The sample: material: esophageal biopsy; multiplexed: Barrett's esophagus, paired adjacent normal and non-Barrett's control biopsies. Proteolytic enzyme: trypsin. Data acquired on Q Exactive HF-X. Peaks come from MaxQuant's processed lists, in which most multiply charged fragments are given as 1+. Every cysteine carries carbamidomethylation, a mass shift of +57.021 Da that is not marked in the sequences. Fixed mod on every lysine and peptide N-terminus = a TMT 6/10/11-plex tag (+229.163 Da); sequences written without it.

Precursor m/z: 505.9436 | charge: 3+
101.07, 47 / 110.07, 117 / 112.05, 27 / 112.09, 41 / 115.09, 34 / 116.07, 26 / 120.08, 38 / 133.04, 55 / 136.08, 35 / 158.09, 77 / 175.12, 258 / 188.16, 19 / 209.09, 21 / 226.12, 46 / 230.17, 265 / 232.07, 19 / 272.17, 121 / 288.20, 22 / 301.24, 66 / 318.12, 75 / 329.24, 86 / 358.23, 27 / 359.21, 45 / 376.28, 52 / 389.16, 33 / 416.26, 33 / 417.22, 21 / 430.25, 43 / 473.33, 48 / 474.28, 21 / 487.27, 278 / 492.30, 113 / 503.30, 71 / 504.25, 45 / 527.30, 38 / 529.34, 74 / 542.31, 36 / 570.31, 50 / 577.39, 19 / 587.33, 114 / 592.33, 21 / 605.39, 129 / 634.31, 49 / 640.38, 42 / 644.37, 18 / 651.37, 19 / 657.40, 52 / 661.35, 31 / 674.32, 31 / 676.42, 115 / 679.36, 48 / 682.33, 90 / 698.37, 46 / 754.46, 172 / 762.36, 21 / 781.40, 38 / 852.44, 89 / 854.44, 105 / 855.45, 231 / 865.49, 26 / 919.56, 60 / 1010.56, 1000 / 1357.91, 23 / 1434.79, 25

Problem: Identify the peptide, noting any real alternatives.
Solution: EAGM(ox)QPQLQIR - 99%

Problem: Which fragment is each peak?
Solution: 175.12 [y1] | 288.20 [y2] | 416.26 [y3] | 529.34 [y4] | 657.40 [y5] | 754.46 [y6] | 359.21 [b1] | 430.25 [b2] | 487.27 [b3] | 634.31 [b4] | 762.36 [b5] | 158.09 [y1-NH3] | 640.38 [y5-NH3] | 865.49 [y7-NH3] | 570.31 [b4-CH4SO] | 698.37 [b5-CH4SO] | 101.07 [imm Q] | 112.09 [imm R-NH3] | 230.17 [intact tag]

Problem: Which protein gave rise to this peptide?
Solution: Hypoxia up-regulated protein 1 (HYOU1, Q9Y4L1), residues 252 to 262.

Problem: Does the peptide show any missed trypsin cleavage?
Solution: None.